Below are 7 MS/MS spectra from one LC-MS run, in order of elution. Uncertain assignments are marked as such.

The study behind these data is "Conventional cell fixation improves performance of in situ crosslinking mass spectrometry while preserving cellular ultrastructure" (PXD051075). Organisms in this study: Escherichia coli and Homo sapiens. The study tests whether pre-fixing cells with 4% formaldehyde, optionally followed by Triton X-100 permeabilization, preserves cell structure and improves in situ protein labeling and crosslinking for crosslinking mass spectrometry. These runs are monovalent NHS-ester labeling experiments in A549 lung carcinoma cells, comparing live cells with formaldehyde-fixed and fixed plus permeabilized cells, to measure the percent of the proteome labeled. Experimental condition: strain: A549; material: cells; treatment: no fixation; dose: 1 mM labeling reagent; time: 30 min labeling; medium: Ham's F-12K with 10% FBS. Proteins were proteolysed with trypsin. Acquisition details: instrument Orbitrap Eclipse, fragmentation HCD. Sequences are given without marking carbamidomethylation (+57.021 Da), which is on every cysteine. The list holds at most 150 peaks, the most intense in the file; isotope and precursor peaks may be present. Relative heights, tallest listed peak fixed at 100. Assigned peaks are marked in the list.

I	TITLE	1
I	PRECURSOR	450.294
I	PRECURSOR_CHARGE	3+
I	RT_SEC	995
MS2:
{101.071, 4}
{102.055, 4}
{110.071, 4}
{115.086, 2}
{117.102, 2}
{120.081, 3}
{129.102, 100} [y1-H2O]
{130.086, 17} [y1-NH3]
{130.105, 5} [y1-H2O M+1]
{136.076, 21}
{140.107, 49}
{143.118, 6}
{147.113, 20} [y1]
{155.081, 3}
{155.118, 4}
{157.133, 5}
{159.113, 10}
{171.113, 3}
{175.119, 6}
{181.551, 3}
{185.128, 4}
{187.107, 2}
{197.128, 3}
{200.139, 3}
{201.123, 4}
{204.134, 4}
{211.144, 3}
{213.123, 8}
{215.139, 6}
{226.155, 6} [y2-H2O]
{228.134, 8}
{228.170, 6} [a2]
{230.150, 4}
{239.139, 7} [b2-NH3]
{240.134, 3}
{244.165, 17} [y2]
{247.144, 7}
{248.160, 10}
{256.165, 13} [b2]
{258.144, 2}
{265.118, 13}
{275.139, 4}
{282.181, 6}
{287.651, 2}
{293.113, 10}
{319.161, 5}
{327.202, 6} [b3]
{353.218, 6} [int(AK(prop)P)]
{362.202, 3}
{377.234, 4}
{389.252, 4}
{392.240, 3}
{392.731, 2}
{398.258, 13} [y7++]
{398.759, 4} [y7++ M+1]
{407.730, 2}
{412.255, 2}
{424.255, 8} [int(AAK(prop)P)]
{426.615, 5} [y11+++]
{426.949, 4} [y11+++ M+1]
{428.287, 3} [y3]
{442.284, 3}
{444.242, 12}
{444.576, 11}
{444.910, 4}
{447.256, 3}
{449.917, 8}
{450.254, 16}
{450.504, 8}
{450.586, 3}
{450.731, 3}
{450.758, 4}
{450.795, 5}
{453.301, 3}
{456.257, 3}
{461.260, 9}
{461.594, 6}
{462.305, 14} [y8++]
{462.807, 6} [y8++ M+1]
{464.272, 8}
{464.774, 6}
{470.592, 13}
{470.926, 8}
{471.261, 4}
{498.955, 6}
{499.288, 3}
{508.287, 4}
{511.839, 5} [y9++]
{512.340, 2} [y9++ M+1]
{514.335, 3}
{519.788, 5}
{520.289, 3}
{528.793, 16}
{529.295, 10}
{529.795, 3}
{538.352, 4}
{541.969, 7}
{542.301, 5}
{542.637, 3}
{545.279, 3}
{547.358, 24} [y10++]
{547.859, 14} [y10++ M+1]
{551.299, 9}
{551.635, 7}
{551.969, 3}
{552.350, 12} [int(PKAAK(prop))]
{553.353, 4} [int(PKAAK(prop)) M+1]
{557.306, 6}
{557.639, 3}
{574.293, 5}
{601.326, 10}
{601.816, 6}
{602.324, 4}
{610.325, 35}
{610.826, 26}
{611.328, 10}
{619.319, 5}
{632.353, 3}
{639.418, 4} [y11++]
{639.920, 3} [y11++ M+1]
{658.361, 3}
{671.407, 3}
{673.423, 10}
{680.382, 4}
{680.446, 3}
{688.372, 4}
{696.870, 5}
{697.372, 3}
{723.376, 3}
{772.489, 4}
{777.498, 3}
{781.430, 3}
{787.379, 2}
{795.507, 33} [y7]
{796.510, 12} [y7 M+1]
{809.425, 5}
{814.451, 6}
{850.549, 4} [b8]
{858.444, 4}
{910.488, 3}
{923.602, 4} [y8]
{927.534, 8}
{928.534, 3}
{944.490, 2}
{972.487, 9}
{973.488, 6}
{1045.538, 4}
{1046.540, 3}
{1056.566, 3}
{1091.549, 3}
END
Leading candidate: AK(prop)AVKPKAAK(prop)PK (85%)
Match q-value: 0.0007
Neutral mass: 1347.860 Da
Order taken from the database: P6-A8

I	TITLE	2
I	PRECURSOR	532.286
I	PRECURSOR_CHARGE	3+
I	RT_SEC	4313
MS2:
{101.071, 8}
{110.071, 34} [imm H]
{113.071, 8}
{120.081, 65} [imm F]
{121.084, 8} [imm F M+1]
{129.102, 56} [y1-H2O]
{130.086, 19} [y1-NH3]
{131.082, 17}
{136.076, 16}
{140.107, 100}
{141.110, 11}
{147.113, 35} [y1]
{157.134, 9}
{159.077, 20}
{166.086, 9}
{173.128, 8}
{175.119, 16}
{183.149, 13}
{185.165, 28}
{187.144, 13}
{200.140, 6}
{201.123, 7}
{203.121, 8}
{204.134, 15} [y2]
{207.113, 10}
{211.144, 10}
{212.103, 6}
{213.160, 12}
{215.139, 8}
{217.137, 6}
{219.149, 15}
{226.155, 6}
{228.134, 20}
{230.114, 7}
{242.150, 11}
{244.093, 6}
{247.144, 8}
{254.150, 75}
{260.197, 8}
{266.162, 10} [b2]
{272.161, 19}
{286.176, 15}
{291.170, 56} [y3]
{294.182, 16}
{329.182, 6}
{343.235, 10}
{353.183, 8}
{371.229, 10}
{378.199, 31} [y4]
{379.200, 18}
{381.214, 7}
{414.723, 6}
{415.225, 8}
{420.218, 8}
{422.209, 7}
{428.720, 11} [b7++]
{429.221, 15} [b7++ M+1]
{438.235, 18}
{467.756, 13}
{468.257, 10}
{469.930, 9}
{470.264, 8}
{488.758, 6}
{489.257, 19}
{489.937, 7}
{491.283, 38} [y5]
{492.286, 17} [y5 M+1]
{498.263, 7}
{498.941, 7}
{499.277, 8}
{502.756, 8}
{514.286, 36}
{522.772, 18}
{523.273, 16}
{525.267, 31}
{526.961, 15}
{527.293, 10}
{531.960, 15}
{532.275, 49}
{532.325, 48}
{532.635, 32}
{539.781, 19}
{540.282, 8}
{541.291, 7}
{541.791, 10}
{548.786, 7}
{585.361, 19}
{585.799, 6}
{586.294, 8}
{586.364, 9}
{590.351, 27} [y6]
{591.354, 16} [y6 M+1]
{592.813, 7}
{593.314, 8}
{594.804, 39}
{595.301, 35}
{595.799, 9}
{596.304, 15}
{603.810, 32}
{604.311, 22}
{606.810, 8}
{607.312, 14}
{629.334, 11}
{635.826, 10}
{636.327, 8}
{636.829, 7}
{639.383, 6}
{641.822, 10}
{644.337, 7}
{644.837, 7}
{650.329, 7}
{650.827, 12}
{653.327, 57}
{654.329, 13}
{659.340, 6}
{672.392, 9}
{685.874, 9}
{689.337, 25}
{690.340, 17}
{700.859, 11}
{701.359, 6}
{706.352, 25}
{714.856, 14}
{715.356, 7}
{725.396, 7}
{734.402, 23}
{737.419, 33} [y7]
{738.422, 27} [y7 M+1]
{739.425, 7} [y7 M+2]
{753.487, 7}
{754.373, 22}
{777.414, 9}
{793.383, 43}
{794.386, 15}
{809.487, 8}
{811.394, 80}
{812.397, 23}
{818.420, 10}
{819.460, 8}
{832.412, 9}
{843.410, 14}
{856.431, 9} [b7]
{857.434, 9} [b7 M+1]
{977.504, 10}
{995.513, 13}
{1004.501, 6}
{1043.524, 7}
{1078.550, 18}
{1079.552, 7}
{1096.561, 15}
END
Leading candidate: HKSDFGK(prop)FVLSSGK via the M+2 peak (75%)
Neutral mass: 1593.836 Da (M+2 peak)

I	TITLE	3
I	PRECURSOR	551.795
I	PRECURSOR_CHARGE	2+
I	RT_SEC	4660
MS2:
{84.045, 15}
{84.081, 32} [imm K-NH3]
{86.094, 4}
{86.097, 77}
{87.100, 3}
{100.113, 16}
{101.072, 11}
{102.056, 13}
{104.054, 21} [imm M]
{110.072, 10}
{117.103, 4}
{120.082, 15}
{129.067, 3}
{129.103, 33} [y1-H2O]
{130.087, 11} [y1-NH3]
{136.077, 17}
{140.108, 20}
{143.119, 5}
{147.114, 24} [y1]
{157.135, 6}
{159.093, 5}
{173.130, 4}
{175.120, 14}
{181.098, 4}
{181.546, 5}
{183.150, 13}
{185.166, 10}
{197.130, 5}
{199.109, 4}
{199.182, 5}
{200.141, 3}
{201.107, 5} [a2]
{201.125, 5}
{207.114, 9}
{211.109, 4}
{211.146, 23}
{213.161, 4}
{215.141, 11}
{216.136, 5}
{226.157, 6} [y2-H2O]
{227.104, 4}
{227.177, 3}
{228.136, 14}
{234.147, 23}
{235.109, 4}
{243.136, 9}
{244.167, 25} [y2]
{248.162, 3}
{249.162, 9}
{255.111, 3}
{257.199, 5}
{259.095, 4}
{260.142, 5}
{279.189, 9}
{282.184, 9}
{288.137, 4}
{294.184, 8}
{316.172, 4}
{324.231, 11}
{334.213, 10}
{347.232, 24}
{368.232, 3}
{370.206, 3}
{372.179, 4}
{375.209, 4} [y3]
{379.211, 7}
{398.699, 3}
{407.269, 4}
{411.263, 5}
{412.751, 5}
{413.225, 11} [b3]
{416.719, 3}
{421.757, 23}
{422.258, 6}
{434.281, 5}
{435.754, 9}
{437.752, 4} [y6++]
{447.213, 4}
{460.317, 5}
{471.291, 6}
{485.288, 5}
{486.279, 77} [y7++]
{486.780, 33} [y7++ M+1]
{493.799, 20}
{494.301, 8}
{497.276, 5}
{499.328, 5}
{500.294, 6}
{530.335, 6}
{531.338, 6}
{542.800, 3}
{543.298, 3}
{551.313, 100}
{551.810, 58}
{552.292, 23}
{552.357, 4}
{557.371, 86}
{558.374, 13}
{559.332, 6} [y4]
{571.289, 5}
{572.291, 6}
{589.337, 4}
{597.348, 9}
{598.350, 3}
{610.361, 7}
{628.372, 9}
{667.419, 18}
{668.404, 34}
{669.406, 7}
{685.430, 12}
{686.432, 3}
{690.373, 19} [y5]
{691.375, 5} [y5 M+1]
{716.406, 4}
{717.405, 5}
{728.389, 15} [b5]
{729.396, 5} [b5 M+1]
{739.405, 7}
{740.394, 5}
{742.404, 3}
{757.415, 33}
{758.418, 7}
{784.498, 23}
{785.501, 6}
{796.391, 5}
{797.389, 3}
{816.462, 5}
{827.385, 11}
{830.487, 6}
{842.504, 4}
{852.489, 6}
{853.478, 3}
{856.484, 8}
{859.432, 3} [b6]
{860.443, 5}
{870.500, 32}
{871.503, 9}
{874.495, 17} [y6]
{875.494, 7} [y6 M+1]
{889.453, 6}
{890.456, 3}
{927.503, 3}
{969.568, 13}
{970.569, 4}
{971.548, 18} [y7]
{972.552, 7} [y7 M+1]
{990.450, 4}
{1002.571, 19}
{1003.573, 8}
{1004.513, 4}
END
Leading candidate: MPK(prop)MK(prop)MPK (90%)
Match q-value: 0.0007
From protein: Neuroblast differentiation-associated protein AHNAK (AHNAK, Q09666)
Neutral mass: 1101.575 Da
Order taken from the database: none

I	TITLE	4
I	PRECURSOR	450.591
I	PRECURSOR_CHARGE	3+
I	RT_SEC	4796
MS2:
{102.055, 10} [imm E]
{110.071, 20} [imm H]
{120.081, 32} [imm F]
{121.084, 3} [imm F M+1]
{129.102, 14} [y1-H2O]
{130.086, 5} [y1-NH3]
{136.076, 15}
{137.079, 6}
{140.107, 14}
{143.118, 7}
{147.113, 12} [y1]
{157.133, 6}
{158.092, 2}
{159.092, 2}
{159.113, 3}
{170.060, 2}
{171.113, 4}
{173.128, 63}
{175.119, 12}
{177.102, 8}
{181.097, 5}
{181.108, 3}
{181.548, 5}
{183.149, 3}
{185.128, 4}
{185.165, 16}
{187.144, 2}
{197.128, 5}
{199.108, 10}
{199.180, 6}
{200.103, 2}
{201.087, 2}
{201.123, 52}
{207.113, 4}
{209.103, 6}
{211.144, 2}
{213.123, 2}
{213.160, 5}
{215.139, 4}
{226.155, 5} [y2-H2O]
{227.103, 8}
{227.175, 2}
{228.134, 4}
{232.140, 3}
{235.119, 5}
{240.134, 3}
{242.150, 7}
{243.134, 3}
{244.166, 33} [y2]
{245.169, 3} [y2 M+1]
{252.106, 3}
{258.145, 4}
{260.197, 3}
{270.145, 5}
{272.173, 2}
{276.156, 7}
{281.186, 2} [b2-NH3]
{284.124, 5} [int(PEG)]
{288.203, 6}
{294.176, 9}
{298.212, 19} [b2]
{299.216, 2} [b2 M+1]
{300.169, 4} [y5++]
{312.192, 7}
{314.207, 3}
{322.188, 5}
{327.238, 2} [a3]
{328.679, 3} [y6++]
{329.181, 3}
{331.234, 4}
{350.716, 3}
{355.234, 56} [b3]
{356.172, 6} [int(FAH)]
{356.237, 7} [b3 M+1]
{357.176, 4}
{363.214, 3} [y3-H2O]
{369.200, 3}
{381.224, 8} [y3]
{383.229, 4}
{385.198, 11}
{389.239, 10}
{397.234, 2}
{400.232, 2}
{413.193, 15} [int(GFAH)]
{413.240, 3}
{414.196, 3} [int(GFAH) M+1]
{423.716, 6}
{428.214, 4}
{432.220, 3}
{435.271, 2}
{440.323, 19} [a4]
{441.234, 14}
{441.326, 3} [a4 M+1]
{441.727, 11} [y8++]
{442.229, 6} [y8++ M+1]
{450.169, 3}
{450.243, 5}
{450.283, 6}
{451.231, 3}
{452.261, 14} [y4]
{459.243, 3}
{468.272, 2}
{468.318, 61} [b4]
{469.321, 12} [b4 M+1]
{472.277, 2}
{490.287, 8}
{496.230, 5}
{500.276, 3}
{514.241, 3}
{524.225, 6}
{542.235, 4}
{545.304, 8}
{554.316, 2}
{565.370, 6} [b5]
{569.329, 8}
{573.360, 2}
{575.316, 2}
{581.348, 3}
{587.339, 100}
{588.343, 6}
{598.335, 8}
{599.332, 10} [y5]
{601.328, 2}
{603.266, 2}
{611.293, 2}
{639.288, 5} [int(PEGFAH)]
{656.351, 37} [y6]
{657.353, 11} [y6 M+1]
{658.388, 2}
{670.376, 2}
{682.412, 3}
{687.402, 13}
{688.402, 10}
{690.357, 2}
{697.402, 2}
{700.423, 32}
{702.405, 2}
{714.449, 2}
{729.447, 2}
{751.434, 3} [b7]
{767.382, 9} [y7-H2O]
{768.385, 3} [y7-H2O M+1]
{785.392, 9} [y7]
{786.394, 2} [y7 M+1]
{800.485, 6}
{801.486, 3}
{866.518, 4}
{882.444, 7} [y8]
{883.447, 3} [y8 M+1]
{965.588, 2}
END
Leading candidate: IK(prop)GLPEGFAHPK (80%)
Neutral mass: 1348.751 Da

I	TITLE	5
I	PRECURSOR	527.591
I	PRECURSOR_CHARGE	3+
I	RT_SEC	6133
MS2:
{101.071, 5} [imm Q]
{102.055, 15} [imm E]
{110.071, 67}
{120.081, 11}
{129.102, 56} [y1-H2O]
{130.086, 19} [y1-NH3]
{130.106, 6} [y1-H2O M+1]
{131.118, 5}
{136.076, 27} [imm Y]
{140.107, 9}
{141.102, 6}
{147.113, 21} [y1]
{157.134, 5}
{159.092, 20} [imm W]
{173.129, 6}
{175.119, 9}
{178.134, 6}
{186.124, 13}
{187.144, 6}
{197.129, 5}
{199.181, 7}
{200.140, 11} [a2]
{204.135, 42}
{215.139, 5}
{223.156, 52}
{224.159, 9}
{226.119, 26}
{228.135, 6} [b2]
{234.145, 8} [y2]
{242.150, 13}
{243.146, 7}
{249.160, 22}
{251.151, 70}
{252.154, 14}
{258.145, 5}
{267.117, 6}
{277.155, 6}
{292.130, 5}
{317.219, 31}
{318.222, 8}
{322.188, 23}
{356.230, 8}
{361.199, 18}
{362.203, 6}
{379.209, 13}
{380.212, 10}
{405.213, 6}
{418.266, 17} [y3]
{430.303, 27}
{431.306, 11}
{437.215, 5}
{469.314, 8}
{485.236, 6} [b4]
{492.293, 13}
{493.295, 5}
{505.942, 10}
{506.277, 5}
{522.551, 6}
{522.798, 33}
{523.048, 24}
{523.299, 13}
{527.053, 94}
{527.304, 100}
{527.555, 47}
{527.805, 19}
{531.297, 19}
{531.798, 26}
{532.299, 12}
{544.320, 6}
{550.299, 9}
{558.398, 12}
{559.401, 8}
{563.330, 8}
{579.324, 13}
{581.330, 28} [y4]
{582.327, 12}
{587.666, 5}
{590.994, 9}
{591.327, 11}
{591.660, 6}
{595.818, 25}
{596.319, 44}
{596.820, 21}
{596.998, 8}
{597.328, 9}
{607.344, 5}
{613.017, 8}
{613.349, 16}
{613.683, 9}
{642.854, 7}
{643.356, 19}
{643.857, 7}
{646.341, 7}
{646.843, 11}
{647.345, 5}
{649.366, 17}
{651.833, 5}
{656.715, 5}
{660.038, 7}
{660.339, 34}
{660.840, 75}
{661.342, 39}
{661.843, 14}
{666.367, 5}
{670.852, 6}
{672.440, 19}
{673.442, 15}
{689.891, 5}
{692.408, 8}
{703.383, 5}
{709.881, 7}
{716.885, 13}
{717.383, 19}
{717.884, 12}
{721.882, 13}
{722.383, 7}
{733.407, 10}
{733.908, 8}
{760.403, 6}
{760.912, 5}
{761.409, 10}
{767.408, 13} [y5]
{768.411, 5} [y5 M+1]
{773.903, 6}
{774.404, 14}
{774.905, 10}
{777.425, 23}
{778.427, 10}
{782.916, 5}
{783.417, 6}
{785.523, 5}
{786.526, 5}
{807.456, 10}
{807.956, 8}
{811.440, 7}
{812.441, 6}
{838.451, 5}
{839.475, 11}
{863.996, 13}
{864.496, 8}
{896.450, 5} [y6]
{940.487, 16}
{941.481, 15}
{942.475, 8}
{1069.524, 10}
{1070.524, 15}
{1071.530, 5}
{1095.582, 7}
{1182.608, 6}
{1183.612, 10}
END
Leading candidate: NLQEAEEWYK(prop)SK (40%)
Neutral mass: 1579.751 Da

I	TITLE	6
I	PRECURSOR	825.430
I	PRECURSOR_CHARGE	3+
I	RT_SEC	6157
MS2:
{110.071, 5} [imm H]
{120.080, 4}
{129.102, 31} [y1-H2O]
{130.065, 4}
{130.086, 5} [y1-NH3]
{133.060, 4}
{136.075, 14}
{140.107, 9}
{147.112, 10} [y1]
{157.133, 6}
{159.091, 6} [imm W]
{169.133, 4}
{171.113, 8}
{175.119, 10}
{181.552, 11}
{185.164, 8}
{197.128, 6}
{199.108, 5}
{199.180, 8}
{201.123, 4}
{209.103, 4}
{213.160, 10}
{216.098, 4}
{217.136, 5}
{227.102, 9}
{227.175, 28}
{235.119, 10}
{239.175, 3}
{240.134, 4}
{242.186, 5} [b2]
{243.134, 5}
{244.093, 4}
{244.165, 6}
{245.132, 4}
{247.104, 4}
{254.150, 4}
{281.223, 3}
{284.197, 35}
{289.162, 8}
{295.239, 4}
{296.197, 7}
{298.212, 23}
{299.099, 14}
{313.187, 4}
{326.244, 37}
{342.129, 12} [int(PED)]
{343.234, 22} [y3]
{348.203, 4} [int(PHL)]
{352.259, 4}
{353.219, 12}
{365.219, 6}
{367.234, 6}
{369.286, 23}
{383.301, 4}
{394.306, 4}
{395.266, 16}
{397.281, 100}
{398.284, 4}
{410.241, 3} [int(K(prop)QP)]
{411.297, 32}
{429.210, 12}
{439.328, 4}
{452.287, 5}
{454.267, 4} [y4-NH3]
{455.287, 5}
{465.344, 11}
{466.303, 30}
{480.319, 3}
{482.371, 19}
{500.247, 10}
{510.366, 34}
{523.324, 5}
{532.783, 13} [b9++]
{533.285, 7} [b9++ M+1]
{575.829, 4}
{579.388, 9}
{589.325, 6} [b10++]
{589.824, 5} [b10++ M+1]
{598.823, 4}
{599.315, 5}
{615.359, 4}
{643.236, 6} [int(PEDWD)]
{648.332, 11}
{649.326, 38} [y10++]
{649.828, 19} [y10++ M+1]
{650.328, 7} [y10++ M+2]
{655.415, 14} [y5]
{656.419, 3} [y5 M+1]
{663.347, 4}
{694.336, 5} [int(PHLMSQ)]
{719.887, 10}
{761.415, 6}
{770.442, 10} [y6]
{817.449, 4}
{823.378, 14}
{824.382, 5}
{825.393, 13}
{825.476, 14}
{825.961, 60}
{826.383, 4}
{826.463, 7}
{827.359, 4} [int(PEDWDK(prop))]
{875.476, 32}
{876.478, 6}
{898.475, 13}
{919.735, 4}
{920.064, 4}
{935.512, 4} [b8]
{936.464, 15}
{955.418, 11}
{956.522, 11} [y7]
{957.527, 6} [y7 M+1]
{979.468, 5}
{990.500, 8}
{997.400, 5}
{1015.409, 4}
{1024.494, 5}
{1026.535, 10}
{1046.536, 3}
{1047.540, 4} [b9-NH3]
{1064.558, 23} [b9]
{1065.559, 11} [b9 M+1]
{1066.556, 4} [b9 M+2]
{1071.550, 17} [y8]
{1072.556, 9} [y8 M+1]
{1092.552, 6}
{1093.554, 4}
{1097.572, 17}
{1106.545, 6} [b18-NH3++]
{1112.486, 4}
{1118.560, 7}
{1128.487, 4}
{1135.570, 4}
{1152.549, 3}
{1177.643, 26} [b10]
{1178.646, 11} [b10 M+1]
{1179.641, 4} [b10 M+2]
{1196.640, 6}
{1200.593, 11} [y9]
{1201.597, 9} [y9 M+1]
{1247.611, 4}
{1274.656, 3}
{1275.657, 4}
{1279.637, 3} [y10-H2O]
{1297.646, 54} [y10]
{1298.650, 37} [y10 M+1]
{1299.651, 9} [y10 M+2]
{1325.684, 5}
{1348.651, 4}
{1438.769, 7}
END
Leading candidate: IKPHLMSQELPEDWDK(prop)QPVK (90%)
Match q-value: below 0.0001
From protein: Protein disulfide-isomerase (P4HB, P07237)
Neutral mass: 2473.268 Da
Order taken from the database: I1-K2, P3-Q8, K16-Q17, P18-V19

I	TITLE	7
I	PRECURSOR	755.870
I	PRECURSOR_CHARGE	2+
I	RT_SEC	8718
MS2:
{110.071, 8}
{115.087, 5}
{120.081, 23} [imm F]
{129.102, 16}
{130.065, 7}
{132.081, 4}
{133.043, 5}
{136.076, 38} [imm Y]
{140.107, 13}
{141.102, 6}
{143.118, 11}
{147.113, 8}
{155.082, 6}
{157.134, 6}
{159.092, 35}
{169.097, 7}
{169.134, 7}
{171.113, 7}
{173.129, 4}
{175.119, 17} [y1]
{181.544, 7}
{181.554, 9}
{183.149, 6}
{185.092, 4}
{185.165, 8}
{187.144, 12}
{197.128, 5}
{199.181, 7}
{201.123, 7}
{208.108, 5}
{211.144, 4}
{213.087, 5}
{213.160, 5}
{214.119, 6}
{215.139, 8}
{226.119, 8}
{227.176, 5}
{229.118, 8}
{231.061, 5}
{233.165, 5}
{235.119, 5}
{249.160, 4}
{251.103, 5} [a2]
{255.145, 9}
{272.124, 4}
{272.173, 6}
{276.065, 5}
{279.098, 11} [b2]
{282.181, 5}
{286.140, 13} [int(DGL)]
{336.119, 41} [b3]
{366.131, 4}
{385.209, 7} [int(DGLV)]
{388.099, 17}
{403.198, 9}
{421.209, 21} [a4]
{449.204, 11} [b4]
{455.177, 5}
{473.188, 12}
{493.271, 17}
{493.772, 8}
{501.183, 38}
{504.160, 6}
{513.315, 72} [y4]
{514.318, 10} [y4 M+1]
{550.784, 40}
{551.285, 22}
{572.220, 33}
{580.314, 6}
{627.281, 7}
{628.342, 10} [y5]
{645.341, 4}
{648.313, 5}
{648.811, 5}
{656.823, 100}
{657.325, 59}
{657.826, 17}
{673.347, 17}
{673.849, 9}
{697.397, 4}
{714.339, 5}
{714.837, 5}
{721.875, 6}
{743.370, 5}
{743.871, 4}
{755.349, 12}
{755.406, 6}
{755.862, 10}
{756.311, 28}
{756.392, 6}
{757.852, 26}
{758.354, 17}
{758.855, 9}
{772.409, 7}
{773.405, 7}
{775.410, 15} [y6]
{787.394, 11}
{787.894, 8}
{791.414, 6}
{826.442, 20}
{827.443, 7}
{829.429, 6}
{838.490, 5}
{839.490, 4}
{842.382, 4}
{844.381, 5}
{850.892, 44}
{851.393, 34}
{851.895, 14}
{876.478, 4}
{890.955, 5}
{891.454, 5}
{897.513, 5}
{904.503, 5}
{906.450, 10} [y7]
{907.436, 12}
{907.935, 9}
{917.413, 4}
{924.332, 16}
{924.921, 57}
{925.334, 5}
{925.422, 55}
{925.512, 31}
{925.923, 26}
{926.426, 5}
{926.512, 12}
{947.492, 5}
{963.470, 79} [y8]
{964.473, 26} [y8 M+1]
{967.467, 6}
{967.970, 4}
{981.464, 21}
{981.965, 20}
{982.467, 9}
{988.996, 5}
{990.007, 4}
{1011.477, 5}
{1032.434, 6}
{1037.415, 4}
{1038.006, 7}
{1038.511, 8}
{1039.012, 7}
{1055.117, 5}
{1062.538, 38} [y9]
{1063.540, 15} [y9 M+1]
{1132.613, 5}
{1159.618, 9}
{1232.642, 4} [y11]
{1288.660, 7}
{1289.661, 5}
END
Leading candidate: YDGLVGMFDPK(prop)GR (90%)
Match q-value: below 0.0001
From protein: Histidine--tRNA ligase, cytoplasmic (HARS1, P12081)
Neutral mass: 1509.725 Da
Order taken from the database: Y1-D2, P10-G12